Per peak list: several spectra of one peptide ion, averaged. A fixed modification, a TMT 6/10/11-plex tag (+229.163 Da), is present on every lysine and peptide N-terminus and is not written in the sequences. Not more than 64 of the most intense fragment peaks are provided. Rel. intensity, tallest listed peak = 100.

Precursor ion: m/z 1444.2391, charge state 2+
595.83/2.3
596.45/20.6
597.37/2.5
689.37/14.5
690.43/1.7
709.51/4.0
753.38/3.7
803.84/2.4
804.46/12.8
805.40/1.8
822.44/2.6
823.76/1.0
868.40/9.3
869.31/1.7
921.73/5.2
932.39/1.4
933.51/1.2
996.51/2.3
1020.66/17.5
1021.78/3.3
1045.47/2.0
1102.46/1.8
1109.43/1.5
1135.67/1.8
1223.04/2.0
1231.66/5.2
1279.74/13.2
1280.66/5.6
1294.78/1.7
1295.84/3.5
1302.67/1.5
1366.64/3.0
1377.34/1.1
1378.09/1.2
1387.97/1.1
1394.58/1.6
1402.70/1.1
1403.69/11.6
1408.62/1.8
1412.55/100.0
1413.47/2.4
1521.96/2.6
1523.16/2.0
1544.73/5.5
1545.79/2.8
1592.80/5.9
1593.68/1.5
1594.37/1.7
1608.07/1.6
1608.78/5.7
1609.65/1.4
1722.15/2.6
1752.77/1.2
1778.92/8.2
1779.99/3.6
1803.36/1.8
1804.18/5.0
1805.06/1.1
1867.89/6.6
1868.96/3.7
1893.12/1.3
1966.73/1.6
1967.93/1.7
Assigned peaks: 596.45 (y6); 709.51 (y7 +I); 822.44 (y8 +I); 921.73 (y9 +V); 1020.66 (y10 +V); 1135.67 (y11 +D); 1279.74 (y13 +GS); 1521.96 (y15 +LE); 1592.80 (y16 +A); 1778.92 (y18 +GE); 753.38 (b5); 868.40 (b6 +D); 996.51 (b7 +Q); 1366.64 (b11); 1608.78 (b13 +LE); 1867.89 (b16 +GSD); 804.46 (y8-H2O); 597.37 (y6 isotope); 805.40 (y8-H2O isotope); 869.31 (b6 isotope); 1021.78 (y10 isotope); 1280.66 (y13 isotope); 1593.68 (y16 isotope); 1609.65 (b13 isotope); 1779.99 (y18 isotope); 1868.96 (b16 isotope)
Candidate peptides: {"GFM(+15.99)GDDQLGEALEGSDVVIIPAGVPR": "99%"}
Mods: oxidation on M3
Calculated monoisotopic mass: 2886.4636 Da
Explained intensity: 43%
Backbone bonds with an ion: 13 of 25

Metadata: Sample species: Zea mays. The peptide ions were fragmented by CID. Fragment masses are of low resolution, good to about 0.5 m/z.